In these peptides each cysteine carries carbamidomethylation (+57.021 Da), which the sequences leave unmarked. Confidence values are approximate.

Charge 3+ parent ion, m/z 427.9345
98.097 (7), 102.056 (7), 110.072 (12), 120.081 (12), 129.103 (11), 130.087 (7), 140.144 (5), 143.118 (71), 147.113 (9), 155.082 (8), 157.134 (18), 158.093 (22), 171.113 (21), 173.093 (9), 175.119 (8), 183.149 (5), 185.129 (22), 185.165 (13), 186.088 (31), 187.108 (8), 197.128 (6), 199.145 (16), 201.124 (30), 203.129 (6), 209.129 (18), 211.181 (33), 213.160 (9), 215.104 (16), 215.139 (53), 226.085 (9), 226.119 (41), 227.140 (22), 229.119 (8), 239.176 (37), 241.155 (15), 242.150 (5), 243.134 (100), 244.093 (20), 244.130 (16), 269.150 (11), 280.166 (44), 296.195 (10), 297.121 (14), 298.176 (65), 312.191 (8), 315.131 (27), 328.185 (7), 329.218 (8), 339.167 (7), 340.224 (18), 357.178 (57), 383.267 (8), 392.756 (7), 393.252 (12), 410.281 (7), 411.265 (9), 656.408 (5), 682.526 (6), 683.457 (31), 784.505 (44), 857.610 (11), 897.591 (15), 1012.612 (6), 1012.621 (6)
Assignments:
147.113	y1 +K
683.457	y6
784.505	y7 +T
392.756	y7 2+
897.591	y8 +L
1012.612	y9 +D
171.113	b2 +GL
129.103	y1-H2O
130.087	y1-NH3
340.224	y3-NH3
143.118	a2
Best candidate: GLVDLTGIRPLK - near certain
Molecular formula: C58H104N16O16
Monoisotopic mass: 1280.7816 Da
Matched intensity: 20%
Backbone bonds with an ion: 6 of 11
Organism: Streptomyces rimosus
Precursor neutral mass: 1280.782 Da
Order taken from the database: G1-L2, G7-L11

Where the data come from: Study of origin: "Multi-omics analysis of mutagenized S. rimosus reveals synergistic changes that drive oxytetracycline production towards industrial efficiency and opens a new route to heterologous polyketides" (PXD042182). The specimen is from Streptomyces rimosus subsp. rimosus. Multi-omics comparison of wild-type Streptomyces rimosus with a classical-mutagenesis oxytetracycline hyperproducer, and a derivative in which the oxytetracycline cluster was deleted, grown in mannitol minimal medium. Label-free proteomes were taken during the oxytetracycline production phase (24 h) in biological triplicates. The runs here are MaxQuant peak-list partitions that each contain spectra from all samples. Sample details: material: cells. Digestion was done with trypsin. The measurements were made on Q Exactive HF. Peaks come from MaxQuant's processed lists, in which most multiply charged fragments are given as 1+.